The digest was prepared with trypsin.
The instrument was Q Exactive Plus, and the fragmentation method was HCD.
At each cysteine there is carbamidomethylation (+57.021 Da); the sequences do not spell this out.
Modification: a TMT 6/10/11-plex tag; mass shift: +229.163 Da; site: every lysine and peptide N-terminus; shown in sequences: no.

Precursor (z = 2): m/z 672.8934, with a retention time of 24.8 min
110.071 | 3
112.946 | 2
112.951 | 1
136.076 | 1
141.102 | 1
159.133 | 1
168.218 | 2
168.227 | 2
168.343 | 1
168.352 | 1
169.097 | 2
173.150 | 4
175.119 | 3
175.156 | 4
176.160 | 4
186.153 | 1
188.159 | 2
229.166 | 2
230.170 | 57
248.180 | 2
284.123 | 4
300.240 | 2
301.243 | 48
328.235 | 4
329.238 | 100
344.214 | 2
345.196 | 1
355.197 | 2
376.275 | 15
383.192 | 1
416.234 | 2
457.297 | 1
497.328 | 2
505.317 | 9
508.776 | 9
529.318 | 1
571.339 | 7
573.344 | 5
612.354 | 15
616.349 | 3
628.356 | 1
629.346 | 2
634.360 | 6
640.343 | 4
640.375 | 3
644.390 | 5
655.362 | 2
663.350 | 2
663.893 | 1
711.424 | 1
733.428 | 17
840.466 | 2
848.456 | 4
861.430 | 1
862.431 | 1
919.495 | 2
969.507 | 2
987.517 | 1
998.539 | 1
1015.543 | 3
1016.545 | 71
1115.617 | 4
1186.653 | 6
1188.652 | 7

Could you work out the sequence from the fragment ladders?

Neutral precursor mass: 1343.772 Da, from m/z 672.8934 at charge 2+.

y ladder, starting at 19.018 for water plus a proton, read from the C-terminus:
y1 376.275: +357.257 = K(+229.16)
y2 505.317: +129.042 = E
y3 634.360: +129.043 = E
y4 733.428: +99.068 = V
y5 848.456: +115.028 = D
y6 919.495: +71.039 = A
y7 1016.545: +97.050 = P
Spacing between the final y ion and MH+: 328.23 = V with the terminal +229.16

Stepping through the b ions from the N-terminus, beginning from a proton (1.007):
b1 329.238: +328.231 = V with the terminal +229.16
b3 497.328: +168.090 = a gap that could be A + P
b4 612.354: +115.026 = D
b5 711.424: +99.070 = V
b6 840.466: +129.042 = E
b7 969.507: +129.041 = E
Subtract the last b ion from the whole peptide (MH+, less water): 357.26 = K(+229.16)

Result: VPADVEEK, 1343.770 Da (calculated).

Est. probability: 99%
Assigned peaks: 329.238: b1, 1016.545: y7, 230.170: whole tag, 301.243: a1, 733.428: y4, 376.275: y1, 612.354: b4, 505.317: y2, 508.776: y7^2, 634.360: y3, 848.456: y5, 284.123: internal PAD, 616.349: y3-18, 169.097: internal PA, 919.495: y6, 840.466: b6, 497.328: b3, 969.507: b7, 998.539: y7-18, 383.192: internal PADV, 711.424: b5, 141.102: internal PA-28, 663.893: precursor-18^2